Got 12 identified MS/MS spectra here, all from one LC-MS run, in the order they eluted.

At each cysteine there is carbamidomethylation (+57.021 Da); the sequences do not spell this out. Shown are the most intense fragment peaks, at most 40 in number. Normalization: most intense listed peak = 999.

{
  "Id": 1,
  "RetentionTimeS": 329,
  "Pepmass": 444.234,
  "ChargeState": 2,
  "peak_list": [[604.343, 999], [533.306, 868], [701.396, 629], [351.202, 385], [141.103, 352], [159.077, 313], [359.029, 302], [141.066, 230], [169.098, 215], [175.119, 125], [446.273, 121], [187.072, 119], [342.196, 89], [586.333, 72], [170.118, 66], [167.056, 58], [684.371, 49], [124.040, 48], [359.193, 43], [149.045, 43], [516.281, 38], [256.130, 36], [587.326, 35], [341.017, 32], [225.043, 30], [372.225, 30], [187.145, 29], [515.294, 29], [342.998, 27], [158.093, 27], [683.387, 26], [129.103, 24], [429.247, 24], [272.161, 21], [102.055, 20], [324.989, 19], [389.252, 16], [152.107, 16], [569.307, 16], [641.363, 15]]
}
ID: GEPASGK[hydroxyisobutyryl]R
Probability: 90%
Modifications: hydroxyisobutyrylation on K7; Calculated monoisotopic mass: 886.4508 Da; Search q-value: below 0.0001; Neutral mass: 886.453 Da
Identified fragments: 102.055 is E immonium, 141.103 is PA-CO internal, 158.093 is y1-NH3, 159.077 is a2, 169.098 is PA internal, 175.119 is y1, 187.072 is b2, 256.130 is a3, 272.161 is GK[hydroxyisobutyryl] internal, 342.196 is y6-H2O++, 351.202 is y6++, 359.193 is SGK[hydroxyisobutyryl] internal, 372.225 is y2-NH3, 389.252 is y2, 429.247 is y3-NH3, 446.273 is y3, 515.294 is y4-H2O, 516.281 is y4-NH3, 533.306 is y4, 586.333 is y5-H2O, 604.343 is y5, 683.387 is y6-H2O, 684.371 is y6-NH3, 701.396 is y6

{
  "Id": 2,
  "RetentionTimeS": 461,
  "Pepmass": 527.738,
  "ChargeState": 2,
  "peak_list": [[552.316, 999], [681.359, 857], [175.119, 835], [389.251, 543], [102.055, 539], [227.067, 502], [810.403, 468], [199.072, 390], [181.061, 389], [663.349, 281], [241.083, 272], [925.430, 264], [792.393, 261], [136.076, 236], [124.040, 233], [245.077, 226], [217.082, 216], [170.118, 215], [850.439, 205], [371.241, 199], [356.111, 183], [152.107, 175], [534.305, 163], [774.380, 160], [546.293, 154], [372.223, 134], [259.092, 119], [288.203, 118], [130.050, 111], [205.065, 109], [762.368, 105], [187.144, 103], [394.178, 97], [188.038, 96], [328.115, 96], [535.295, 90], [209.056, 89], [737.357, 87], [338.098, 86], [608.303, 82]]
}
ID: EDEEYK[hydroxyisobutyryl]R
Probability: 90%
Modifications: hydroxyisobutyrylation on K6; Calculated monoisotopic mass: 1053.4615 Da; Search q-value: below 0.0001; Neutral mass: 1053.461 Da
Identified fragments: 102.055 is a1, 136.076 is Y immonium, 175.119 is y1, 217.082 is a2, 227.067 is b2-H2O, 241.083 is EE-H2O internal, 245.077 is b2, 259.092 is EE internal, 356.111 is b3-H2O, 371.241 is y2-H2O, 372.223 is y2-NH3, 389.251 is y2, 534.305 is y3-H2O, 552.316 is y3, 663.349 is y4-H2O, 681.359 is y4, 792.393 is y5-H2O, 810.403 is y5, 925.430 is y6

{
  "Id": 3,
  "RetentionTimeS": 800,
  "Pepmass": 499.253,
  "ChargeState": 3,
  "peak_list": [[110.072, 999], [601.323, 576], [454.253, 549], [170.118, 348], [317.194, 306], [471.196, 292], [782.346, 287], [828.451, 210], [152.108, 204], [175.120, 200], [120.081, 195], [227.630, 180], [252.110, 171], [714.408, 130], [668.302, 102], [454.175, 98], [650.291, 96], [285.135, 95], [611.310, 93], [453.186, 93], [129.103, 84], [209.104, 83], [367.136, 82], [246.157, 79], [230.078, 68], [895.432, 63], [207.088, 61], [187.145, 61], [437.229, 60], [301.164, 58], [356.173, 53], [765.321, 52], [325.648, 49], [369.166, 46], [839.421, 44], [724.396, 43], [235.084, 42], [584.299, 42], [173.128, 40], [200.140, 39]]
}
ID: HNDSK[hydroxyisobutyryl]NIFHAAR
Probability: 90%
Modifications: hydroxyisobutyrylation on K5; Calculated monoisotopic mass: 1494.7328 Da; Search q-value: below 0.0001; Neutral mass: 1494.737 Da
Identified fragments: 110.072 is H immonium, 120.081 is F immonium, 175.120 is y1, 209.104 is HA internal, 227.630 is y4++, 230.078 is ND internal, 235.084 is b2-NH3, 246.157 is y2, 252.110 is b2, 285.135 is FH internal, 301.164 is y5++, 317.194 is y3, 325.648 is b5-H2O++, 356.173 is FHA internal, 367.136 is b3, 437.229 is y4-NH3, 454.253 is y4, 584.299 is y5-NH3, 601.323 is y5, 650.291 is b5-H2O, 668.302 is b5, 714.408 is y6, 765.321 is b6-NH3, 782.346 is b6, 828.451 is y7, 895.432 is b7

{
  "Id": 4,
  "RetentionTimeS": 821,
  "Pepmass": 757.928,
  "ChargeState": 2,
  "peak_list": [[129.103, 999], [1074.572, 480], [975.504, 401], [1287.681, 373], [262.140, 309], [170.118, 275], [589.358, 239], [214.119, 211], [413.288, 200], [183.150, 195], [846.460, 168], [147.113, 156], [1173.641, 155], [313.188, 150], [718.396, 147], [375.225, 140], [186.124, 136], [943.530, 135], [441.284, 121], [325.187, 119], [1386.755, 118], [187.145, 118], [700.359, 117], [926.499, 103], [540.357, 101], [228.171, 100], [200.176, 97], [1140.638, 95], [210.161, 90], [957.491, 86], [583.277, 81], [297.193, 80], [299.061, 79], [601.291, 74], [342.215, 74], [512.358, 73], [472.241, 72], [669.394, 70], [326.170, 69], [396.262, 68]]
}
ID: KVNVVEQEK[hydroxyisobutyryl]IDK
Probability: 90%
Modifications: hydroxyisobutyrylation on K9; Calculated monoisotopic mass: 1513.8352 Da; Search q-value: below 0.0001; Neutral mass: 1513.841 Da
Identified fragments: 129.103 is y1-H2O, 147.113 is y1, 186.124 is VN-CO internal, 200.176 is a2, 210.161 is b2-H2O, 214.119 is VN internal, 228.171 is b2, 262.140 is y2, 313.188 is VNV internal, 325.187 is b3-NH3, 342.215 is b3, 375.225 is y3, 413.288 is a4, 441.284 is b4, 472.241 is QEK[hydroxyisobutyryl] internal, 512.358 is a5, 540.357 is b5, 589.358 is y4, 669.394 is b6, 718.396 is y5, 846.460 is y6, 926.499 is b8, 957.491 is y7-H2O, 975.504 is y7, 1074.572 is y8, 1140.638 is b9, 1173.641 is y9, 1287.681 is y10, 1386.755 is y11

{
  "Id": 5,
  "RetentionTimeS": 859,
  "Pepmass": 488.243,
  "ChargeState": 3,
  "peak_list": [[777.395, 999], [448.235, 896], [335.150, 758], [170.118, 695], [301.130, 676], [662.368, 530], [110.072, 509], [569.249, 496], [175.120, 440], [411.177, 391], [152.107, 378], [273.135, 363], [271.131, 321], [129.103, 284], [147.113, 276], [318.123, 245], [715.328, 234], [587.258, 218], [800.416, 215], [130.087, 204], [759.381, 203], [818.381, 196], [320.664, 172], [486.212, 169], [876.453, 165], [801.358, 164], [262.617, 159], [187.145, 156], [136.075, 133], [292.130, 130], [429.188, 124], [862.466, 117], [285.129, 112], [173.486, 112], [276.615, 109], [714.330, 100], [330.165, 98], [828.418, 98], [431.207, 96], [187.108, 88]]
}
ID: HYQGTVDK[hydroxyisobutyryl]LCR
Probability: 90%
Modifications: hydroxyisobutyrylation on K8; Calculated monoisotopic mass: 1461.7034 Da; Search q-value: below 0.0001; Neutral mass: 1461.707 Da
Identified fragments: 110.072 is H immonium, 136.075 is Y immonium, 175.120 is y1, 273.135 is a2, 285.129 is b5-H2O++, 292.130 is YQ internal, 301.130 is b2, 318.123 is y2-NH3, 330.165 is DK[hydroxyisobutyryl] internal, 335.150 is y2, 411.177 is b3-H2O, 429.188 is b3, 431.207 is y3-NH3, 448.235 is y3, 486.212 is b4, 569.249 is b5-H2O, 587.258 is b5, 662.368 is y4, 759.381 is y5-H2O, 777.395 is y5, 801.358 is b7

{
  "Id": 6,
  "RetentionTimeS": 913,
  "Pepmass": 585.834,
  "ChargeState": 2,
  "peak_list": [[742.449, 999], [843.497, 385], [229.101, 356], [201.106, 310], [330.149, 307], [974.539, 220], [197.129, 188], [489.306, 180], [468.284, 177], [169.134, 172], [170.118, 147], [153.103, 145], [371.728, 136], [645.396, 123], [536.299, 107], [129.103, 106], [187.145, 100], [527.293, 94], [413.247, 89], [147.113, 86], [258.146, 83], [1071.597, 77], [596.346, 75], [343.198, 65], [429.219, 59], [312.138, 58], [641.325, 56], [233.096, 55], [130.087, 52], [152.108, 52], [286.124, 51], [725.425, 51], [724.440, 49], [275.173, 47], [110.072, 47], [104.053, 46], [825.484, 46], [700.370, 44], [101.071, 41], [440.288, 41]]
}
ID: VPMTPGVK[hydroxyisobutyryl]QK
Probability: 90%
Modifications: hydroxyisobutyrylation on K8; Calculated monoisotopic mass: 1169.6478 Da; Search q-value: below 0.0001; Neutral mass: 1169.653 Da
Identified fragments: 101.071 is Q immonium, 104.053 is M immonium, 129.103 is y1-H2O, 130.087 is y1-NH3, 147.113 is y1, 169.134 is a2, 197.129 is b2, 201.106 is PM-CO internal, 229.101 is PM internal, 233.096 is MT internal, 258.146 is y2-NH3, 275.173 is y2, 312.138 is PMT-H2O internal, 330.149 is PMT internal, 343.198 is K[hydroxyisobutyryl]Q internal, 371.728 is y6++, 413.247 is y7-H2O++, 429.219 is b4, 468.284 is PGVK[hydroxyisobutyryl] internal, 489.306 is y3, 527.293 is y9-H2O++, 536.299 is y9++, 596.346 is PGVK[hydroxyisobutyryl]Q internal, 645.396 is y5, 725.425 is y6-NH3, 742.449 is y6, 825.484 is y7-H2O, 843.497 is y7, 974.539 is y8, 1071.597 is y9

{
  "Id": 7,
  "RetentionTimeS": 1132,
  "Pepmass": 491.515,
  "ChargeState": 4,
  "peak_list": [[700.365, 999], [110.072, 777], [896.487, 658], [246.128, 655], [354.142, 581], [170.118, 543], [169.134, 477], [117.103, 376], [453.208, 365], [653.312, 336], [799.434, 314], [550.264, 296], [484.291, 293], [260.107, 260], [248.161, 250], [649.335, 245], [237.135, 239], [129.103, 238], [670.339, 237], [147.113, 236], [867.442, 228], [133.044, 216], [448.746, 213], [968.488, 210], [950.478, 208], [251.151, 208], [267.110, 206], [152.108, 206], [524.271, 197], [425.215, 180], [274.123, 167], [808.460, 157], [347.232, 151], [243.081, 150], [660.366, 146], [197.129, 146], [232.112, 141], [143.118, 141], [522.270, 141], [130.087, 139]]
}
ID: VCLLHEK[hydroxyisobutyryl]TPVSEHVTK
Probability: 85%
Modifications: hydroxyisobutyrylation on K7; Calculated monoisotopic mass: 1962.0244 Da; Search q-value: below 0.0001; Neutral mass: 1962.031 Da
Identified fragments: 110.072 is H immonium, 129.103 is y1-H2O, 130.087 is y1-NH3, 133.044 is C(cam) immonium, 147.113 is y1, 232.112 is a2, 248.161 is y2, 260.107 is b2, 347.232 is y3, 354.142 is SEH internal, 448.746 is y8++, 453.208 is VSEH internal, 484.291 is y4, 550.264 is PVSEH internal, 649.335 is PVSEHV internal, 700.365 is y6, 799.434 is y7, 896.487 is y8

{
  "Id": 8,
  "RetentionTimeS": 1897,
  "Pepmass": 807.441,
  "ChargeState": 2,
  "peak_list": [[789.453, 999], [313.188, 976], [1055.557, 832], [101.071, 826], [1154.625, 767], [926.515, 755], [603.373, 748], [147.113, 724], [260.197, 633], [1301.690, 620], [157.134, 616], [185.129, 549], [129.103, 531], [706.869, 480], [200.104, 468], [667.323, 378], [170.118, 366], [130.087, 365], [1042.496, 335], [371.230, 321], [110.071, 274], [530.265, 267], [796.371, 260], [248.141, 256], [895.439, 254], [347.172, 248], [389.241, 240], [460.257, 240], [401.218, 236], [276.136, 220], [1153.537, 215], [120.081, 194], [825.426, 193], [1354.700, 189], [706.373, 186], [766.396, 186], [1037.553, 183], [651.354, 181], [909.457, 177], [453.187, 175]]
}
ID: LAQFVEHWK[hydroxyisobutyryl]ELK
Probability: 90%
Modifications: hydroxyisobutyrylation on K9; Calculated monoisotopic mass: 1612.8613 Da; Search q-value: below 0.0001; Neutral mass: 1612.867 Da
Identified fragments: 101.071 is Q immonium, 110.071 is H immonium, 120.081 is F immonium, 129.103 is y1-H2O, 130.087 is y1-NH3, 147.113 is y1, 157.134 is a2, 185.129 is b2, 200.104 is AQ internal, 248.141 is QF-CO internal, 260.197 is y2, 276.136 is QF internal, 313.188 is b3, 347.172 is AQF internal, 371.230 is y3-H2O, 389.241 is y3, 401.218 is WK[hydroxyisobutyryl] internal, 453.187 is EHW internal, 460.257 is b4, 530.265 is WK[hydroxyisobutyryl]E internal, 603.373 is y4, 651.354 is y9++, 667.323 is EHWK[hydroxyisobutyryl] internal, 706.373 is y10-H2O++, 706.869 is y10-NH3++, 789.453 is y5, 825.426 is b7, 926.515 is y6, 1037.553 is y7-H2O, 1055.557 is y7, 1154.625 is y8, 1301.690 is y9

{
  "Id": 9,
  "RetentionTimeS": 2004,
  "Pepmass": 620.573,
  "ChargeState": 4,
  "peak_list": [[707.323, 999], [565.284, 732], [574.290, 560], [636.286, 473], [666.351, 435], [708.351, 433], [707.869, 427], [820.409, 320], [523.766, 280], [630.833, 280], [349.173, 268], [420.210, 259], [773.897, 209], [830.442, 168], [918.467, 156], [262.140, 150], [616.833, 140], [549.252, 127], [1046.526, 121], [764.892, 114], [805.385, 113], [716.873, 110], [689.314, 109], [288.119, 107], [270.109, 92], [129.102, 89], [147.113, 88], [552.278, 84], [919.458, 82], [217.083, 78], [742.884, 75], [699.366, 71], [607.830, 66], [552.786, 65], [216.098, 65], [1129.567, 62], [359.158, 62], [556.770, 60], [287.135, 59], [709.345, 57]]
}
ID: NMAHHK[hydroxyisobutyryl]LQTLATNLLASEASDK
Probability: 90%
Modifications: hydroxyisobutyrylation on K6; Calculated monoisotopic mass: 2478.2537 Da; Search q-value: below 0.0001; Neutral mass: 2478.263 Da
Identified fragments: 129.102 is y1-H2O, 147.113 is y1, 216.098 is TN internal, 217.083 is SE internal, 262.140 is y2, 270.109 is ASE-H2O internal, 287.135 is ATN internal, 288.119 is ASE internal, 349.173 is y3, 359.158 is ASEA internal, 420.210 is y4, 523.766 is b8++, 549.252 is y5, 565.284 is b9-H2O++, 574.290 is b9++, 630.833 is b10++, 636.286 is y6, 666.351 is b11++, 689.314 is y7-H2O, 707.323 is y7, 707.869 is b12-H2O++, 716.873 is b12++, 764.892 is b13-H2O++, 773.897 is b13++, 805.385 is b6, 820.409 is y8, 830.442 is b14++, 918.467 is b7, 1046.526 is b8, 1129.567 is b9-H2O

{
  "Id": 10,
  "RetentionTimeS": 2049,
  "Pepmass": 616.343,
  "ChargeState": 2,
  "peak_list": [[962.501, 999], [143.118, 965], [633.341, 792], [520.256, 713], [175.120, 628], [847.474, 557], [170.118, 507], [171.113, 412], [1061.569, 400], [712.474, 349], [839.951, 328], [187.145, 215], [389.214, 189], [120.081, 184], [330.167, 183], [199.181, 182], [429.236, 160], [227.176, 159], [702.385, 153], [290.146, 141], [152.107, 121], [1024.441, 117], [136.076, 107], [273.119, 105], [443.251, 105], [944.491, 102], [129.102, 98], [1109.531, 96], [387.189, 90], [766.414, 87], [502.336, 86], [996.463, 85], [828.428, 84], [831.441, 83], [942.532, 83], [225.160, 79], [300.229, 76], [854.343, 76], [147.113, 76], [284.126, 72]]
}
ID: GLVDK[hydroxyisobutyryl]IMVDR
Probability: 90%
Modifications: hydroxyisobutyrylation on K5; Calculated monoisotopic mass: 1230.6642 Da; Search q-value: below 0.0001; Neutral mass: 1230.671 Da
Identified fragments: 143.118 is a2, 171.113 is b2, 175.120 is y1, 273.119 is y2-NH3, 290.146 is y2, 330.167 is DK[hydroxyisobutyryl] internal, 389.214 is y3, 429.236 is VDK[hydroxyisobutyryl] internal, 443.251 is DK[hydroxyisobutyryl]I internal, 520.256 is y4, 633.341 is y5, 847.474 is y6, 942.532 is b8, 944.491 is y7-H2O, 962.501 is y7, 1061.569 is y8

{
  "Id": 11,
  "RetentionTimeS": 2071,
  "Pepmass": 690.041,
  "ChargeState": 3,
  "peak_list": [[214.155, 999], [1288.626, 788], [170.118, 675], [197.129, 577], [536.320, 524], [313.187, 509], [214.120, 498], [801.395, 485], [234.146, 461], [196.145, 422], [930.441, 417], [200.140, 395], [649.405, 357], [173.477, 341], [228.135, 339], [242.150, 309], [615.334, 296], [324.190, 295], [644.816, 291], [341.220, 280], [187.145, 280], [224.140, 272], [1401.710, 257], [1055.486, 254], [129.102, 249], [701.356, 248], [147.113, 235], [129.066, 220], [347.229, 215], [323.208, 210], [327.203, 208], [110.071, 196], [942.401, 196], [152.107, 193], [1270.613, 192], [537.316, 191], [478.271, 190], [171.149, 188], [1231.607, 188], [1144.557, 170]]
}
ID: QIVVNLLGSK[hydroxyisobutyryl]EGEHMLSK
Probability: 90%
Modifications: hydroxyisobutyrylation on K10; Calculated monoisotopic mass: 2067.1034 Da; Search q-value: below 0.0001; Neutral mass: 2067.101 Da
Identified fragments: 110.071 is H immonium, 129.102 is y1-H2O, 147.113 is y1, 200.140 is NL-CO internal, 214.120 is VN internal, 214.155 is a2, 224.140 is b2-H2O, 228.135 is NL internal, 234.146 is y2, 242.150 is b2, 313.187 is VVN internal, 323.208 is b3-H2O, 324.190 is b3-NH3, 327.203 is VNL internal, 341.220 is b3, 347.229 is y3, 478.271 is y4, 536.320 is b5-H2O, 615.334 is y5, 644.816 is y11++, 649.405 is b6-H2O, 701.356 is y12++, 801.395 is y7, 930.441 is y8, 1231.607 is y10, 1270.613 is y11-H2O, 1288.626 is y11, 1401.710 is y12

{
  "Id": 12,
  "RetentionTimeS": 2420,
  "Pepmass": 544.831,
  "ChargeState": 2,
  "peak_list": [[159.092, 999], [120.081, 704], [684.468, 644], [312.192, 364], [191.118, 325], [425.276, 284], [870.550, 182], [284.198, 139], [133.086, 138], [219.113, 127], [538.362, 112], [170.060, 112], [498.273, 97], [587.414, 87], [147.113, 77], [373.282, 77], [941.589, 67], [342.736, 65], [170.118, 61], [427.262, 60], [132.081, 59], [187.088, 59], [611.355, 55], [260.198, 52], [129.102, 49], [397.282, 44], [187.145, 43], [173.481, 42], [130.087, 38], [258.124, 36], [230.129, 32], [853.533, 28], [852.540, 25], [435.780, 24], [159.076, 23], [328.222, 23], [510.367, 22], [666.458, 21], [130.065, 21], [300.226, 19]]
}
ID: FAWPK[hydroxyisobutyryl]ILK
Probability: 90%
Modifications: hydroxyisobutyrylation on K5; Calculated monoisotopic mass: 1087.6430 Da; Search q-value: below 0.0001; Neutral mass: 1087.647 Da
Identified fragments: 120.081 is F immonium, 129.102 is y1-H2O, 130.087 is y1-NH3, 147.113 is y1, 159.092 is W immonium, 191.118 is a2, 219.113 is b2, 230.129 is AW-CO internal, 258.124 is AW internal, 260.198 is y2, 284.198 is PK[hydroxyisobutyryl]-CO internal, 300.226 is K[hydroxyisobutyryl]I-CO internal, 312.192 is PK[hydroxyisobutyryl] internal, 328.222 is K[hydroxyisobutyryl]I internal, 342.736 is y5++, 373.282 is y3, 425.276 is PK[hydroxyisobutyryl]I internal, 427.262 is y6-NH3++, 435.780 is y6++, 498.273 is WPK[hydroxyisobutyryl] internal, 538.362 is PK[hydroxyisobutyryl]IL internal, 587.414 is y4, 611.355 is WPK[hydroxyisobutyryl]I internal, 684.468 is y5, 870.550 is y6, 941.589 is y7

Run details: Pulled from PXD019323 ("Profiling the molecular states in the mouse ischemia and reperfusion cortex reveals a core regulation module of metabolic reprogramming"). The analysed material came from Mus musculus. The peptides come from proteins digested with trypsin. Instrument: Q Exactive Plus; fragmentation: HCD.